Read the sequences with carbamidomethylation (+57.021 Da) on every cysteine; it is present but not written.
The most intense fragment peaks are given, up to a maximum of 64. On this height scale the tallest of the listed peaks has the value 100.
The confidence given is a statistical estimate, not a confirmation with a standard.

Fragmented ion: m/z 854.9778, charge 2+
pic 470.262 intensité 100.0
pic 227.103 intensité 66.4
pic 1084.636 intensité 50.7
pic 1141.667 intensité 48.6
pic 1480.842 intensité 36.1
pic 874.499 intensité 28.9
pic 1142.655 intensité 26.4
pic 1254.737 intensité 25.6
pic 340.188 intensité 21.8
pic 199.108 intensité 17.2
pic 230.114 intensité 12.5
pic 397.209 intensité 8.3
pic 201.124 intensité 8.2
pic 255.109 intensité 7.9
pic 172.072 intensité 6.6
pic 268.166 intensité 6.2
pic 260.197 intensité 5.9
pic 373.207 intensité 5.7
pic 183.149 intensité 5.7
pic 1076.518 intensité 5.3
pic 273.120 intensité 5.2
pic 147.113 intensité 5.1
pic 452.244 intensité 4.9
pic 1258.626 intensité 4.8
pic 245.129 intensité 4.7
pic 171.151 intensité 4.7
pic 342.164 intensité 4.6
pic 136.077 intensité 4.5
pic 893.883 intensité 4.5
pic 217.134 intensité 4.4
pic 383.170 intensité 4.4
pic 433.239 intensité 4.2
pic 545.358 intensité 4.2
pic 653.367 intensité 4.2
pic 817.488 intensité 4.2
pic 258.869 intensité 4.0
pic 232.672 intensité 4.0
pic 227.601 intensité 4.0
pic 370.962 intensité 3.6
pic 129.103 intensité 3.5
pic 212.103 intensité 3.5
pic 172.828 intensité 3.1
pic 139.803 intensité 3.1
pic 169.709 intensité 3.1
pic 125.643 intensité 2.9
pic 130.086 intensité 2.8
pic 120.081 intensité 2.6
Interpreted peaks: 147.11: y1 +K, 260.20: y2 +L, 545.36: y5 +ATI, 817.49: y8 +SNA, 874.50: y9 +G, 1084.64: y11 +PI, 1141.67: y12 +G, 1254.74: y13 +L, 1480.84: y15 +PE, 129.10: y1-H2O, 130.09: y1-NH3, 1076.52: b11-NH3, 201.12: a2, 255.11: internal-SNA-H2O, 268.17: internal-LGP, 273.12: internal-SNA, 340.19: internal-PEL, 397.21: internal-PELG
Hits: {"EVPELGPIGSNAATILK": "99%"}
Modifications: none
Elemental formula: C76H129N19O25
Monoisotopic mass: 1707.9407 Da
Explained intensity: 46%
Bond coverage: 9 of 16
Source protein: Uncharacterized protein LOC113503913 isoform X1 (LOC113503913, A0A7E5WM65)
Location: 2134-2150
Order not shown by the fragments: E1-V2, P3-E4, P7-I8, S10-A12, A13-I15

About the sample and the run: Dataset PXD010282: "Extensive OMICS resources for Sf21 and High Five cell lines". Species listed for the study: Spodoptera frugiperda and Trichoplusia ni. Experimental condition: strain: High Five; material: cells; extract: tryptic peptides, high pH reversed-phase prefractionated; method: MaxQuant Andromeda peak list, HCD FTMS. The protease here was trypsin. Peaks come from MaxQuant's processed lists, in which most multiply charged fragments are given as 1+.